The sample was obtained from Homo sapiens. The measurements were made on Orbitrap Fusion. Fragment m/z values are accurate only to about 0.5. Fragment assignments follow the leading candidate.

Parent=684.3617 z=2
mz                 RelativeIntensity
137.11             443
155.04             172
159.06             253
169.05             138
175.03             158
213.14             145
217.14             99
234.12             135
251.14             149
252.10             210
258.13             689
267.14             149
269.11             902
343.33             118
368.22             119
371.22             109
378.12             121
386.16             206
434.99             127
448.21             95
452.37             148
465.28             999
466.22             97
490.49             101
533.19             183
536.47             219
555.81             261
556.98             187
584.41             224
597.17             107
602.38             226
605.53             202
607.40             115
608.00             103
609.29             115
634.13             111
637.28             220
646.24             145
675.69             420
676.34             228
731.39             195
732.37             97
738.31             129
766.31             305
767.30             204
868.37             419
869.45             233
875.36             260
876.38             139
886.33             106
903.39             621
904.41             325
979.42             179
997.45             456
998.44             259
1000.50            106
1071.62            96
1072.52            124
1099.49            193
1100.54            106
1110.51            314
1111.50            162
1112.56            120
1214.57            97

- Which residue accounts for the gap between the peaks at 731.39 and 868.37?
  The gap comes to 136.98. The residue that fits is histidine (H), residue mass 137.06.

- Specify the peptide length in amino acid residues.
  Peptide length = 12 residues.

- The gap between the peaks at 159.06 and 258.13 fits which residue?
  Observed difference: 99.07. Matching residue: valine (V). Residue mass: 99.07.

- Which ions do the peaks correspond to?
  155.04 y1+, 269.11 y2+, 368.22 y3+, 465.28 y4+, 602.38 y5+, 731.39 y6+, 868.37 y7+, 997.45 y8+, 1110.51 y9+, 555.81 y9++, 605.53 y10++, 159.06 b2+, 258.13 b3+, 371.22 b4+, 637.28 b6+, 766.31 b7+, 903.39 b8+, 452.37 b8++, 1000.50 b9+, 1099.49 b10+, 607.40 b11++, 137.11 y1-H2O+, 251.14 y2-H2O+, 252.10 y2-NH3+, 448.21 y4-NH3+, 979.42 y8-H2O+, 609.29 a6+, 738.31 a7+, 875.36 a8+, 675.69 p-H2O++, 466.22 y4+ 13C, 732.37 y6+ 13C, 869.45 y7+ 13C, 904.41 b8+ 13C, 998.44 y8+ 13C, 1100.54 b10+ 13C, 1111.50 y9+ 13C

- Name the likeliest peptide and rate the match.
  TGVIEHEHPVNK(+8.01)
Posterior probability: 99%
Close rivals: nothing close

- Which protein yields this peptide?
  Disabled homolog 2 (DAB2, P98082), residues 109 to 120.

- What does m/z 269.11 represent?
  Assignment for m/z 269.11: y2+, i.e. the last 2 residues (NK), charge 1+.

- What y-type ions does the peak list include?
  y1, y2, y3, y4, y5, y6, y7, y8, y9 and y10.

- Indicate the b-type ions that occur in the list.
  b2, b3, b4, b6, b7, b8, b9, b10 and b11.